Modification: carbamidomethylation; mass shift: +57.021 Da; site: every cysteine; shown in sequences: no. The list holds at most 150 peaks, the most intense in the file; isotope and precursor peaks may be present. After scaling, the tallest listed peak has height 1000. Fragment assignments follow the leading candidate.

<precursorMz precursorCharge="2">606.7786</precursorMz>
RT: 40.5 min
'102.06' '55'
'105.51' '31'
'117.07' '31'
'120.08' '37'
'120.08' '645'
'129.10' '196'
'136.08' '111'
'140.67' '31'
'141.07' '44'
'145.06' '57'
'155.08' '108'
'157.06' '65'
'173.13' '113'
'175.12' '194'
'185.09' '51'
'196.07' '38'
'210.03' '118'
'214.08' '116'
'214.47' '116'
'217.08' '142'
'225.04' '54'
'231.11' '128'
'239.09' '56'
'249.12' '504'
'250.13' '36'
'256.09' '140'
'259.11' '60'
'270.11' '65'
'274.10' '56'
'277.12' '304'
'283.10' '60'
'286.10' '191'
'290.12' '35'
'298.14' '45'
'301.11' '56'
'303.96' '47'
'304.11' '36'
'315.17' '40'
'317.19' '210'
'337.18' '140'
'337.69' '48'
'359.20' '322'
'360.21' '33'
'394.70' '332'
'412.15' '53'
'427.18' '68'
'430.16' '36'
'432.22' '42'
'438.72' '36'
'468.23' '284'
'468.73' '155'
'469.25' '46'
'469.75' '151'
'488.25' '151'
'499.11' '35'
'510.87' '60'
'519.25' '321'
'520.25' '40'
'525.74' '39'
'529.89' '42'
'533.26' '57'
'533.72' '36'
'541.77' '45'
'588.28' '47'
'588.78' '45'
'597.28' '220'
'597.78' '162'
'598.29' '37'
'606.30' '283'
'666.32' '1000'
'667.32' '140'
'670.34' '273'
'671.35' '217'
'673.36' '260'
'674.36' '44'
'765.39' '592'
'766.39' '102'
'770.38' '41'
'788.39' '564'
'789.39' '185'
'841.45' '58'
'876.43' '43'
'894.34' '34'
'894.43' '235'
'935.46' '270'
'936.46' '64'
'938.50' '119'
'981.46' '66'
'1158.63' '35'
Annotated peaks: 175.12 -> y1, 317.19 -> y3, 432.22 -> y4, 519.25 -> y5, 666.32 -> y6, 765.39 -> y7, 894.43 -> y8, 981.46 -> y9, 145.06 -> b2, 525.74 -> y10-H2O++, 214.08 -> b3-H2O, 301.11 -> b4-H2O, 430.16 -> b5-H2O, 117.07 -> a2, 256.09 -> int. SDA-H2O, 274.10 -> int. SDA, 286.10 -> int. SSE-H2O, 304.11 -> int. SSE, 102.06 -> immonium E, 120.08 -> immonium F, 520.25 -> y5 iso1, 667.32 -> y6 iso1
Likeliest peptide: GSSSEVFSDAAR (99%)
Monoisotopic mass: 1211.5418 Da; Explained intensity: 35%; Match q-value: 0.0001; Protein match: Rho GTPase-activating protein 21 (Arhgap21, Q6DFV3); Protein's organism: Mus musculus; Order taken from the database: G1-S2

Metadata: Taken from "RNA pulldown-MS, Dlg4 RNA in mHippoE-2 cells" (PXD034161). Taxon: Mus musculus. The sample: strain: mHippoE-2; material: hippocampal cell line lysate; extract: RNA pulldown, streptavidin-agarose, biotin elution. The proteins underwent trypsin digestion. Analysis was carried out on Q Exactive HF.